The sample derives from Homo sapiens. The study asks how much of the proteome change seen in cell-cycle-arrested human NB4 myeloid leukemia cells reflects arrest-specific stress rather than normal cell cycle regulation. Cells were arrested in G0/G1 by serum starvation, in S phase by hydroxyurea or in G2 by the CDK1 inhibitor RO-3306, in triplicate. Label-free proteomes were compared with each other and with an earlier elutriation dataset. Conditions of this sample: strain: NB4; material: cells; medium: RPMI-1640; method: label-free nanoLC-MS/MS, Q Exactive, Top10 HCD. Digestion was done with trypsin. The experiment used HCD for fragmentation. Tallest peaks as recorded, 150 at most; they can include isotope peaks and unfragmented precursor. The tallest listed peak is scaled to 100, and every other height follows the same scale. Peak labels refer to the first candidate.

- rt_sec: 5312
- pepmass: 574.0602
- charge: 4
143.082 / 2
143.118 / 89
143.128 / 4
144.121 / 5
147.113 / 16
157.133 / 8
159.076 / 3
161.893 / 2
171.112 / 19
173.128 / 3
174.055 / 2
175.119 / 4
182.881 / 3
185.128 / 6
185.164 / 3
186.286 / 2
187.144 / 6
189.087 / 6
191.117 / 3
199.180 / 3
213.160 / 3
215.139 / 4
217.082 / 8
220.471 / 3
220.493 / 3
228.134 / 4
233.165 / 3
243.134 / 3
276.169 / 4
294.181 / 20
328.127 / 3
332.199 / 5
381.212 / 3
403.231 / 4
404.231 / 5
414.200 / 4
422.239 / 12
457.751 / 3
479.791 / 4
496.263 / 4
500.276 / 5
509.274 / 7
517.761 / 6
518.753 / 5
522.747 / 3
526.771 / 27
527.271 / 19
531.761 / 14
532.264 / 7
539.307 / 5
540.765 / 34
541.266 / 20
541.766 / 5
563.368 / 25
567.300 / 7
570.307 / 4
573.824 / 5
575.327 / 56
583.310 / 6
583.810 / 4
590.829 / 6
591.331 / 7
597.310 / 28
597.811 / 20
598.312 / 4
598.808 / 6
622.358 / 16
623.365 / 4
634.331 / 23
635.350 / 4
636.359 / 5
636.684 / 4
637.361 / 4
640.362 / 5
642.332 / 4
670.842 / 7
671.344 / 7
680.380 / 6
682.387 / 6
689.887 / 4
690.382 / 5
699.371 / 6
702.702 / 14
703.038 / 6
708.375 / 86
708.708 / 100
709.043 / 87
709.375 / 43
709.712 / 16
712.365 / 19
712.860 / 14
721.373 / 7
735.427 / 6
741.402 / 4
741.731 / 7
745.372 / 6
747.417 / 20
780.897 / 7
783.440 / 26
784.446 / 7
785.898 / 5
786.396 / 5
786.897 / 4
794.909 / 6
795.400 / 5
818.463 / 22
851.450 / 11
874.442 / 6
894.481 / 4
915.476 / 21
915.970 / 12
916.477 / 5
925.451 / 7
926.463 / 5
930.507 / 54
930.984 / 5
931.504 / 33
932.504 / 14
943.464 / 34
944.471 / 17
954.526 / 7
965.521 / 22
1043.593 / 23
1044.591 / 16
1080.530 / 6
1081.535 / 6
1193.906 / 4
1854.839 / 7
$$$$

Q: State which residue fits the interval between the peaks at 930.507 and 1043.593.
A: The separation is 113.086, consistent with leucine or isoleucine (L/I) at residue mass 113.084.

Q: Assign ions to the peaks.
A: 143.118 a2, 144.121 a2 M+1, 147.113 y1, 171.112 b2, 276.169 y2-H2O, 294.181 y2, 404.231 y3-H2O, 422.239 y3, 509.274 int LFTF, 590.829 y9++, 591.331 y9++ M+1, 682.387 y5, 708.375 y17+++, 708.708 y17+++ M+1, 709.043 y17+++ M+2, 709.375 y17+++ M+3, 741.402 y18+++, 741.731 y18+++ M+1, 783.440 y6, 784.446 y6 M+1, 915.476 b8, 916.477 b8 M+1, 930.507 y7, 931.504 y7 M+1, 932.504 y7 M+2, 1043.593 y8, 1044.591 y8 M+1

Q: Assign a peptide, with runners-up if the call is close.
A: AVSEVC[+57.0215]RIPTHLFTFIQFK
Estimated probability: 0.99

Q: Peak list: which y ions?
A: y1, y2, y3, y5, y6, y7, y8, y9, y17 and y18.